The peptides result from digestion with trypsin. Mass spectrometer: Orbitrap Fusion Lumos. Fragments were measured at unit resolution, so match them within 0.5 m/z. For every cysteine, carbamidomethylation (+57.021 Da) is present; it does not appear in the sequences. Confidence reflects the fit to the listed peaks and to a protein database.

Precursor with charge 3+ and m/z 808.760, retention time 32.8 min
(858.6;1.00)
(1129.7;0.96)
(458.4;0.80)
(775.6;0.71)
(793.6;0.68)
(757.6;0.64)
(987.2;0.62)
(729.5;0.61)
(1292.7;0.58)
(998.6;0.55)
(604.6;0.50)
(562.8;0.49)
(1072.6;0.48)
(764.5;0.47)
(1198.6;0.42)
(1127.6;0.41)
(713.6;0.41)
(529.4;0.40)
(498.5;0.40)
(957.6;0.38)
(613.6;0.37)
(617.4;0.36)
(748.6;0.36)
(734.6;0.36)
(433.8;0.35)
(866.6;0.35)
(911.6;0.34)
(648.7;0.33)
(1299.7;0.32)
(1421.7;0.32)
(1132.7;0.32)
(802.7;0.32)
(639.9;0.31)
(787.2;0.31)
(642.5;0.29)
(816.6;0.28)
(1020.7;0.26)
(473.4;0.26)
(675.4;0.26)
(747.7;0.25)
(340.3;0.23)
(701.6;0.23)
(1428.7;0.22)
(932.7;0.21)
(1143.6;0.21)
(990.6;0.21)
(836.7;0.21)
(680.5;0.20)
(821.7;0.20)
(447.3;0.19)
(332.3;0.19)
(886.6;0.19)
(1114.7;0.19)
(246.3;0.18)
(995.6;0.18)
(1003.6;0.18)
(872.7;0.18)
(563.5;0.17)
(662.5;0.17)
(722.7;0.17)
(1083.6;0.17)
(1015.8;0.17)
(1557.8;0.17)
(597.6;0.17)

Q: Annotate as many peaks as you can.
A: {"246.3": "y2", "458.4": "y4", "529.4": "y5", "642.5": "y6", "757.6": "y7", "858.6": "y8", "957.6": "y9", "1072.6": "y10", "1129.7": "y11", "1292.7": "y12", "1421.7": "y13", "816.6": "y15++", "680.5": "b6", "793.6": "b7", "1003.6": "b9", "1132.7": "b10", "648.7": "b11++", "734.6": "b13++", "662.5": "b6-H2O", "1114.7": "b10-H2O"}

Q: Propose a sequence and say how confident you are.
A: EAIKHTIPLEYGDVTDIAPDVK (prob. 99%)